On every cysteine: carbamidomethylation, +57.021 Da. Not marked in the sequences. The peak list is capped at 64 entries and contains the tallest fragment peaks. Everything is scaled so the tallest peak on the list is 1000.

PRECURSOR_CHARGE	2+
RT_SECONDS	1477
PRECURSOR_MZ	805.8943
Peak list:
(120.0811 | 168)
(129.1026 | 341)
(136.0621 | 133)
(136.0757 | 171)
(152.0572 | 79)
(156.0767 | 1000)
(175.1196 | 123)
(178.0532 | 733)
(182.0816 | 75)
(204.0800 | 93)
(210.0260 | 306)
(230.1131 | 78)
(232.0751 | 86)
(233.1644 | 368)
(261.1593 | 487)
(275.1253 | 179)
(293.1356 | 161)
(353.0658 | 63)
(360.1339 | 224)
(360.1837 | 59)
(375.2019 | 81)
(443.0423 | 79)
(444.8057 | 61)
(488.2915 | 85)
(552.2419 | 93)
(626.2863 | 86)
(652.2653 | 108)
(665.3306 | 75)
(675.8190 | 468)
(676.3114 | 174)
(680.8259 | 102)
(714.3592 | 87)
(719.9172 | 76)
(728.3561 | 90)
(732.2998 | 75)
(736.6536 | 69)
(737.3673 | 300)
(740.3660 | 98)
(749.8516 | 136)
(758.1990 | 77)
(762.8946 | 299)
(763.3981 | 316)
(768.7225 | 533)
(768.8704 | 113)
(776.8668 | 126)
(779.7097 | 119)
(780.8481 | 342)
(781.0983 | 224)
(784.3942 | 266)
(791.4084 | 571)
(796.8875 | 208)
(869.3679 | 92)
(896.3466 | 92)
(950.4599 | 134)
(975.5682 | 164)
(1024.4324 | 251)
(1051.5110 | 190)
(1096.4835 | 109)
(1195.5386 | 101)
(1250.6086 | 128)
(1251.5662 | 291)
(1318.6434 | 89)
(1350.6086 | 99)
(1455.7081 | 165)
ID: IFVGGIKEDTEEHH [50%] or LFVGGIKEDTEEHH [50%]
Measured neutral mass: 1609.774 Da
Peak labels, taking the likeliest candidate: 156.0767 (y1) | 293.1356 (y2) | 652.2653 (y5) | 896.3466 (y7) | 1024.4324 (y8) | 1251.5662 (y11) | 626.2863 (y11²⁺) | 1350.6086 (y12) | 675.8190 (y12²⁺) | 261.1593 (b2) | 1318.6434 (b12) | 1455.7081 (b13) | 728.3561 (b13²⁺) | 275.1253 (y2-H2O) | 233.1644 (a2) | 796.8875 (precursor-H2O²⁺) | 120.0811 (F immonium)

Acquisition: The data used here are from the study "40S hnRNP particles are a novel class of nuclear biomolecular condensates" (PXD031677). The origin of the sample is Homo sapiens. Gradient fraction 9 was acetone/TCA precipitated and digested with LysC/trypsin, then run on nanoLC-Q Exactive HF (90 min C18, DDA, 3 injections). FLAG IP eluates were in-gel digested and run on a Q Exactive. Digested with trypsin.